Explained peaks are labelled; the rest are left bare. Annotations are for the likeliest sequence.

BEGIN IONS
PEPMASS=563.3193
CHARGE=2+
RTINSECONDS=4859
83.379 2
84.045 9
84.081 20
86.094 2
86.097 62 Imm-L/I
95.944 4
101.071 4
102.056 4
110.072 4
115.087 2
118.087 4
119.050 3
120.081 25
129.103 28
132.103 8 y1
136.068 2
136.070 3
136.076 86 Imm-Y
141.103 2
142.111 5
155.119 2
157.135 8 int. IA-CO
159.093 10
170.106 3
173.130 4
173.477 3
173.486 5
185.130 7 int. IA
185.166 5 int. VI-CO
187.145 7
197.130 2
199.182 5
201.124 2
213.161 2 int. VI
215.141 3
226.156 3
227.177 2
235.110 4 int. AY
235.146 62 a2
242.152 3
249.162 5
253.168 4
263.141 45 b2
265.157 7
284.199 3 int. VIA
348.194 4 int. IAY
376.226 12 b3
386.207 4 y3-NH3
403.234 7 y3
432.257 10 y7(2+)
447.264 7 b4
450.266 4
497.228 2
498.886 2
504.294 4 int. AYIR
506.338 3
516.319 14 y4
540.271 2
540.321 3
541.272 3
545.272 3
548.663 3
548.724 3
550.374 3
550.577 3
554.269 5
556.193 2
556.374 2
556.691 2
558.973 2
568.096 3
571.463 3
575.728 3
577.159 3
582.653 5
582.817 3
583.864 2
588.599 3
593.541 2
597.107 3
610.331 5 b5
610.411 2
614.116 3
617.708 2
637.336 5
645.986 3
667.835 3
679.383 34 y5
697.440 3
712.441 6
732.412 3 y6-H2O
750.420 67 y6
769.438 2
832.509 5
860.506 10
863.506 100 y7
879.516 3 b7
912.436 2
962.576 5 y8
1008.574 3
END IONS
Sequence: YVIAYIRDL
Match confidence: near certain
Intensity explained: 64%
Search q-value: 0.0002
From protein: Alkyldihydroxyacetonephosphate synthase, peroxisomal (AGPS, O00116)
Taxon: Homo sapiens
Neutral mass: 1124.624 Da
Residues whose order the peaks leave open: none

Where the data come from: Origin (species): Homo sapiens. Conditions of this sample: run type: fraction series; strain: SK-N-MC expressing HLA-A*02:01; material: cells; health: Ewing sarcoma; treatment: interferon gamma; dose: 100 IU/mL; time: 24 h; extract: HLA class I peptides (bb7.2 immunoprecipitation); fraction: 1. Data were acquired on peptides that had not been treated with a protease. These are HCD spectra acquired on Orbitrap Fusion.